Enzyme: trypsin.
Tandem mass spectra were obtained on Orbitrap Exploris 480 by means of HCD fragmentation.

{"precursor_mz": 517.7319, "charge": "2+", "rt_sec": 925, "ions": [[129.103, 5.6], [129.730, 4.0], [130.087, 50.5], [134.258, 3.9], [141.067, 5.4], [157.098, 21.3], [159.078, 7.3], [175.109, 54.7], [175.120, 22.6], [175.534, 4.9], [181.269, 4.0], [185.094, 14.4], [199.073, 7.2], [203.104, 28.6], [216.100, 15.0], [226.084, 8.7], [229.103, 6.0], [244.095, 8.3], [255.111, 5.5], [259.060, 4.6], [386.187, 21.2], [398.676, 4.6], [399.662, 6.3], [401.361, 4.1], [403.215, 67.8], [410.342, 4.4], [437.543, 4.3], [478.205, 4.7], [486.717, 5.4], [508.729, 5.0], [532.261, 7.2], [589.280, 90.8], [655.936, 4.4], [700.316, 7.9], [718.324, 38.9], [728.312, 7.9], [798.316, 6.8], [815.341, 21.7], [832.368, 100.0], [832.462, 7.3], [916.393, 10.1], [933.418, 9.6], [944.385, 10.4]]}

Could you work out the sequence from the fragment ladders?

The neutral mass is 1033.449 Da for the 2+ precursor at m/z 517.7319.

y ladder (C-terminus first), start = water + proton (19.018):
y1 175.120: +156.102 = R
y3 403.215: +228.095 = perhaps D + L/I, or E + V, or M + P, or N + N (order unknown)
y4 532.261: +129.046 = E
y5 589.280: +57.019 = G
y6 718.324: +129.044 = E
y7 832.368: +114.044 = N
y8 933.418: +101.050 = T
From the last y ion up to MH+: 101.04 = T

Together the steps give TTNEGE[gap 228.095]R, with each open stretch written as its mass.

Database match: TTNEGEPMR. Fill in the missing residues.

PM weighs 228.093, for the gap of 228.095.
Its calculated mass is 1033.450 Da, and the precursor gives 1033.449.

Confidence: 99%
Fragment assignments: y1 175.120, y3 403.215, y4 532.261, y5 589.280, y6 718.324, y7 832.368, y8 933.418, b2 203.104, y3-NH3 386.187, y6-H2O 700.316, y7-NH3 815.341, y8-NH3 916.393, b2-H2O 185.094, a2 175.109, parent-H2O 2+ 508.729, int(TN) 216.100, int(NE-H2O) 226.084, int(PM) 229.103, int(NE) 244.095